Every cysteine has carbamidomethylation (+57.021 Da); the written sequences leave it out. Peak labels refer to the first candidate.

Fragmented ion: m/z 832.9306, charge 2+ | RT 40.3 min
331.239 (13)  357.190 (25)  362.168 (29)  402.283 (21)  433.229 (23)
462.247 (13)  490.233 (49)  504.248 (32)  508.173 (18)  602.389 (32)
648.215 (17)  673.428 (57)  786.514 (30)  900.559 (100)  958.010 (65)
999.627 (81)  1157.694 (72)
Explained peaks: y3 (331.239), y6 (602.389), y7 (673.428), y8 (786.514), y9 (900.559), y10 (999.627), y12 (1157.694), b5 (508.173)
Putative IDs:
#1 YGDGDGTVNLASLAALK, 0.90
Calculated mass: 1663.8417 Da
Bonds covered: 7 of 16
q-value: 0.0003
Measured neutral mass: 1663.847 Da
Stretches of unproven order: Y1-D5, G6-T7, S12-A14, A15-K17

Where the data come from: Taxon: Arabidopsis thaliana. The sample: strain: Col-0; time: 2.5 weeks growth; medium: soil, 16 hour photoperiod. Protease used: trypsin. Which instrument? Q Exactive.